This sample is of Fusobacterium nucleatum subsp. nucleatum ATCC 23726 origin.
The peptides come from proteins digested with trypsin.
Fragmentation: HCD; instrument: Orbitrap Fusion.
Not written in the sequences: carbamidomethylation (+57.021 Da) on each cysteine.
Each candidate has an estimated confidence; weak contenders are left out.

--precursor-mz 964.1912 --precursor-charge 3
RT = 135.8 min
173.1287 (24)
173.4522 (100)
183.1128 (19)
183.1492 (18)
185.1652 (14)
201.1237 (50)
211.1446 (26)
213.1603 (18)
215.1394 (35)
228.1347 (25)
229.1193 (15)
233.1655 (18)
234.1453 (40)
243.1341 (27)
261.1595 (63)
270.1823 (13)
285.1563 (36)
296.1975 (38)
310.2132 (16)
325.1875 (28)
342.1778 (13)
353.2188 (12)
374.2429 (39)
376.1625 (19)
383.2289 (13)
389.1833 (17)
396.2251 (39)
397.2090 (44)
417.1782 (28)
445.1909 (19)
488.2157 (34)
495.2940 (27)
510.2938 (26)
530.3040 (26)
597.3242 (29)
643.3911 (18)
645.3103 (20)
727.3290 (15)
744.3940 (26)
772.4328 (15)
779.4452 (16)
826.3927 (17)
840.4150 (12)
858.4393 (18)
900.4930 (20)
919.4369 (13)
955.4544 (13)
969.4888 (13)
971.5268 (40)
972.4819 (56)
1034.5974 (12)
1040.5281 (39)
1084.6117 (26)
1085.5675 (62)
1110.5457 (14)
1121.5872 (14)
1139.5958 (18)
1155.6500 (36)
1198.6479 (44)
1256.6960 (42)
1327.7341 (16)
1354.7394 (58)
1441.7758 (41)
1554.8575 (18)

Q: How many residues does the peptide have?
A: 27 residues in total.

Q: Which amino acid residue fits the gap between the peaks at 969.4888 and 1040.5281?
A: It works out to 71.0393, which fits alanine (A) (residue mass 71.0371).

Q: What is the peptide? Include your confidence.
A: VTISEDPLNAVINGIGVLLNNFSLYSK [99%]

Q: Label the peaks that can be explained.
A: a2 173.13; b2-H2O 183.11; b2 201.12; internal GIG 228.13; y2 234.15; internal IGV 270.18; internal NAV 285.16; b3-H2O 296.20; internal PLN 325.19; internal LNN 342.18; internal NNF 376.16; b4-H2O 383.23; internal PLNA 396.23; y3 397.21; internal ISED 445.19; internal PLNAV 495.29; y4 510.29; y5 597.32; b6 645.31; y6 744.39; y7 858.44; y8-NH3 955.45; b9 969.49; y8 972.48; b10 1040.53; y9 1085.57; b11-H2O 1121.59; b11 1139.60; y10 1198.65; y12 1354.74
Further peaks fit a co-eluting peptide: LFIINATALAQEIGLGQR [z=2] - b2 261.16; b3 374.24; y5 530.30; y6 643.39; y7 772.43; y8 900.49; y9 971.53; y10 1084.61; y11 1155.65; y12 1256.70; y13 1327.73; y14 1441.78; y15 1554.86